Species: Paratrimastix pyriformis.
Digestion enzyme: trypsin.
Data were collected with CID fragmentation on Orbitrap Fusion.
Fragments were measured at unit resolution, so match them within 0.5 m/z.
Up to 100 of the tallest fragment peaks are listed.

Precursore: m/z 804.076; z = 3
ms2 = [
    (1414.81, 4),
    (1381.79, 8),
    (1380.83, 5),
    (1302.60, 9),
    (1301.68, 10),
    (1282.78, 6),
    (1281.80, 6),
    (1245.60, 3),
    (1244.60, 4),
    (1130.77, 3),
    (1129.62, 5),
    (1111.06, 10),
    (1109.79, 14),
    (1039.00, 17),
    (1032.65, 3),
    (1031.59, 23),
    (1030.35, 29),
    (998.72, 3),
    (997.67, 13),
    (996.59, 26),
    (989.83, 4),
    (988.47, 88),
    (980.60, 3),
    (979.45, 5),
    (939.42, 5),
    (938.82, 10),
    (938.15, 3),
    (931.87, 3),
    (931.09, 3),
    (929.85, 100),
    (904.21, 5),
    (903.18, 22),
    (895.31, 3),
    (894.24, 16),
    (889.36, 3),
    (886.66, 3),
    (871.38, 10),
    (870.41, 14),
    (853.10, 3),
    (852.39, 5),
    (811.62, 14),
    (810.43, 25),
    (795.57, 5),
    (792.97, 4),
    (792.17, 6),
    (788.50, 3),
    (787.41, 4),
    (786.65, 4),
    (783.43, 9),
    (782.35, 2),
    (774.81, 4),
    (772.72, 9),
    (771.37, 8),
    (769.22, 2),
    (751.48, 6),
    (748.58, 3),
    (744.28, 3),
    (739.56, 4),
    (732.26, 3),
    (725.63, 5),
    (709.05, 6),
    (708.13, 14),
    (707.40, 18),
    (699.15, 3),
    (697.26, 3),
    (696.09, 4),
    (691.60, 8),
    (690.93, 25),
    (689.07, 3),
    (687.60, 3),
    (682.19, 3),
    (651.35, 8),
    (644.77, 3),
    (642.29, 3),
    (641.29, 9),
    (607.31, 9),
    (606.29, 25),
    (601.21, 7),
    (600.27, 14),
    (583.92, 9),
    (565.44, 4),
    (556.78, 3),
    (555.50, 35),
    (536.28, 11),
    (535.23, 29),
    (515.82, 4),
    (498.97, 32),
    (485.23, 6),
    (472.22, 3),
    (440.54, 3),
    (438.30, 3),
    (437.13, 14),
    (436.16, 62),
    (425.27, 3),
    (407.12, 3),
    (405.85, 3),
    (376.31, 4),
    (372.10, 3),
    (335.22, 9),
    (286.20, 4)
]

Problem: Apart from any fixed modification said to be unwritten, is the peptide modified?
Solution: Yes, it bears a TMT 6/10/11-plex tag on the N-terminus, carbamidomethylation on C12 and carbamidomethylation on C18.

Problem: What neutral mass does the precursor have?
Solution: With 1.00728 as the proton mass, (m/z − 1.00728) × 3 = 2409.206 Da.

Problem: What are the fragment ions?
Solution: y2 335.22, y3 436.16, y4 535.23, y5 606.29, y6 707.40, y7 870.41, y8 1030.35, y9 1129.62, y9++ 565.44, y10 1244.60, y11 1301.68, y11++ 651.35, y12++ 708.13, b2 372.10, b3 485.23, b4 600.27, b6 810.43, b7 996.59, b7++ 498.97, b8++ 555.50, b9++ 583.92, b10 1281.80, b10++ 641.29, b11 1380.83, b11++ 690.93, b12++ 771.37, b14++ 903.18, b15++ 938.82, b16++ 988.47, b17++ 1039.00, b14-H2O++ 894.24, b15-H2O++ 929.85, b8 or b18-H2O++ 1109.79, y3 13C 437.13, y4 13C 536.28, b4 13C 601.21, y5 13C 607.31, b6 13C 811.62, y7 13C 871.38, b7 13C 997.67, y9 13C 1130.77, y10 13C 1245.60, b10 13C 1282.78, y11 13C 1302.60

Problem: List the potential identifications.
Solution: [+229.1629]-AALDPLWLGDVC[+57.0215]YTAVTC[+57.0215]R
Certainty: confident

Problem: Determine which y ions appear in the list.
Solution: y2, y3, y4, y5, y6, y7, y8, y9, y10, y11 and y12.

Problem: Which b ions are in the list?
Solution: b2, b3, b4, b6, b7, b8, b9, b10, b11, b12, b14, b15, b16 and b17.

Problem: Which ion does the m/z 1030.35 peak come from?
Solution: The m/z 1030.35 peak is y8, meaning the last 8 residues (CYTAVTCR), charge 1+.